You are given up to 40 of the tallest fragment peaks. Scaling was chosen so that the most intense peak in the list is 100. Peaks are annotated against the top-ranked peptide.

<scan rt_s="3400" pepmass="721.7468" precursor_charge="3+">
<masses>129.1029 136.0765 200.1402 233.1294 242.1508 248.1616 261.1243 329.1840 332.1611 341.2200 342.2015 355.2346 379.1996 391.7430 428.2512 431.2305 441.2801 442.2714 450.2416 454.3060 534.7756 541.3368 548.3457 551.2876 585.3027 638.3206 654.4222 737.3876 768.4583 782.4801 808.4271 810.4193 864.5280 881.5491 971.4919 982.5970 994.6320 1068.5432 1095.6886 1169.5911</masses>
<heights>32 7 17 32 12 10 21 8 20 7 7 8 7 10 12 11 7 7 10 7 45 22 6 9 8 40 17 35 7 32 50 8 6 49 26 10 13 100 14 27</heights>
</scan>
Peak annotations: 248.1616 is y2; 379.1996 is y3; 450.2416 is y4; 551.2876 is y5; 638.3206 is y6; 737.3876 is y7; 808.4271 is y8; 971.4919 is y9; 1068.5432 is y10; 534.7756 is y10++; 1169.5911 is y11; 585.3027 is y11++; 200.1402 is b2; 329.1840 is b3; 428.2512 is b4; 541.3368 is b5; 654.4222 is b6; 782.4801 is b7; 391.7430 is b7++; 881.5491 is b8; 441.2801 is b8++; 994.6320 is b9; 1095.6886 is b10; 548.3457 is b10++; 129.1029 is y1-H2O; 864.5280 is b8-NH3; 233.1294 is int(PY-CO); 242.1508 is int(IQ); 261.1243 is int(PY); 332.1611 is int(PYA); 341.2200 is int(IQV); 342.2015 is int(EVI); 355.2346 is int(IIQ); 431.2305 is int(PYAV); 442.2714 is int(QVLT); 454.3060 is int(VIIQ); 136.0765 is imm(Y)
Putative peptide: AKEVIIQVLTPYAVSTAMTK
Estimated probability: 0.99
Modifications: none
Molecular formula: C98H167N23O29S
Theoretical neutral mass: 2162.2021 Da
Explained intensity: 97%
Bond coverage: 17 of 19
Measured neutral mass: 2162.219 Da

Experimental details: Organism of origin: Homo sapiens. The protein sample was treated with trypsin for digestion. Fragmentation technique: HCD.